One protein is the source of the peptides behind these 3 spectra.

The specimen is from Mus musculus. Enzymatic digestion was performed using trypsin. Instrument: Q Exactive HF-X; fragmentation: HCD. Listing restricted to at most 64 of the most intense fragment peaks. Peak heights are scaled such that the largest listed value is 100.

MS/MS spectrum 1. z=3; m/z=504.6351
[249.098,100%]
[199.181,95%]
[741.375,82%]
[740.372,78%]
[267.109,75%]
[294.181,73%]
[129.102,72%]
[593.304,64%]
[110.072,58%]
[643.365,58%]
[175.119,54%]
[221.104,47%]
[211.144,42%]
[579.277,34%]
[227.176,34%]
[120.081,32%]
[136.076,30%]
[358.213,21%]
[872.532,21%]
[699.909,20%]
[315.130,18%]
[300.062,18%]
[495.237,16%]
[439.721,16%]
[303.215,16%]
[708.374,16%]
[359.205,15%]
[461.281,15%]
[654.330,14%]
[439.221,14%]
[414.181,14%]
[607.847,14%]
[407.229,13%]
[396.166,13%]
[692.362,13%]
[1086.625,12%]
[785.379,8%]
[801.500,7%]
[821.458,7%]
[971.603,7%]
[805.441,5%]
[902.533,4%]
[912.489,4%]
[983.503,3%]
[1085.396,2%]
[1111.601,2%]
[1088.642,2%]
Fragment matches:
y1	175.119
y2	303.215
y6	801.500
y7	872.532
y8	971.603
y9	1086.625
y10^2	607.847
y11^2	643.365
y12^2	699.909
b2	227.176
b8-18	821.458
a2	199.181
int. AQD	315.130
Possible identities:
1) ILAQDVAQLKEKR - 99%
Likely interfering peptide: EHFSFSPR [z=2] - b2 267.109, y3 359.205, b3 414.181, y5 593.304, y6 740.372

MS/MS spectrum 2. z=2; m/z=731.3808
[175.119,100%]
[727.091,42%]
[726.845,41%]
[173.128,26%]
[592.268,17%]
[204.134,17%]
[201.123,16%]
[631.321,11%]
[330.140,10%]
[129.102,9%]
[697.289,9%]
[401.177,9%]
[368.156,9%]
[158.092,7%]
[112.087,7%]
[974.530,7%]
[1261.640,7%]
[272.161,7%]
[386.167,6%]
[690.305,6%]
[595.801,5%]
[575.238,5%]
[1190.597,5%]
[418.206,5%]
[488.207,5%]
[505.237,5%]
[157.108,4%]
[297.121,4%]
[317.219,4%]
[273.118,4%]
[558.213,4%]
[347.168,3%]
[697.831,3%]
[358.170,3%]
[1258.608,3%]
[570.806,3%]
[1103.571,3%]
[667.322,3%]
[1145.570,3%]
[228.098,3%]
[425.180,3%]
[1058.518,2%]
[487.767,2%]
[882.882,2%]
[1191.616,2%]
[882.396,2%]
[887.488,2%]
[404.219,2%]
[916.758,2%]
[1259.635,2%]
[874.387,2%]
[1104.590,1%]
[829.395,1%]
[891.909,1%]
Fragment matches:
y2	204.134
y3	317.219
y8	887.488
y9	974.530
y9^2	487.767
y10	1103.571
y11	1190.597
y11^2	595.801
y12	1261.640
y12^2	631.321
b2	201.123
b3	272.161
y1-18	129.102
a2	173.128
Possible identities:
1) SIASESQENKAIGK - 99%

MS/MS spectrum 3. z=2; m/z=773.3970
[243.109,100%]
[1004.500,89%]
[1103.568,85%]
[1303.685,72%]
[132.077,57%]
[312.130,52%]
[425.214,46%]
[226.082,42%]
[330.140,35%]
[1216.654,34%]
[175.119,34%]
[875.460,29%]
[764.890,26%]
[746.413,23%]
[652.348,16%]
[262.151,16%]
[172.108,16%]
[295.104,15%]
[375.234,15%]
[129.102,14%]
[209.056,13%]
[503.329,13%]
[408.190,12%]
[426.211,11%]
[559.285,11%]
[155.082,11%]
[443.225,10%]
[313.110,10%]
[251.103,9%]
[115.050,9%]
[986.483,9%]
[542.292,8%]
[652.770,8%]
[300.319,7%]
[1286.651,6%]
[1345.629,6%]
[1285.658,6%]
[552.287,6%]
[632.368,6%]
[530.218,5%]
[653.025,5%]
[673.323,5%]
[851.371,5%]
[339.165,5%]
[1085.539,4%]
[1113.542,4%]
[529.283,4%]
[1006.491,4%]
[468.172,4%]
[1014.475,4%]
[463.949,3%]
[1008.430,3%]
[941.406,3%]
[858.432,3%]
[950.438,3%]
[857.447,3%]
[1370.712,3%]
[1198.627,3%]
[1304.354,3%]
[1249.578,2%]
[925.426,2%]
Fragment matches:
y1	175.119
y2	262.151
y3	375.234
y4	503.329
y5	632.368
y6	746.413
y7	875.460
y8	1004.500
y9	1103.568
y9^2	552.287
y10	1216.654
y11	1303.685
y11^2	652.348
b2	243.109
b3	330.140
b4	443.225
b5	542.292
y7-18	857.447
y7-17	858.432
y8-18	986.483
y11-17	1286.651
b2-17	226.082
b3-18	312.130
b3-17	313.110
b4-18	425.214
parent-17^2	764.890
Possible identities:
1) NQSLVEENEKLSR - 99%

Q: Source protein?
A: Chromosome-associated kinesin KIF4 (Kif4, P33174).

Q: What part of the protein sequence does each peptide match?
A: NQSLVEENEKLSR (393-405), ILAQDVAQLKEKR (774-786), SIASESQENKAIGK (1194-1207).

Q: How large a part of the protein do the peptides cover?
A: The peptides include 40 of the 1231 residues of the protein (3%).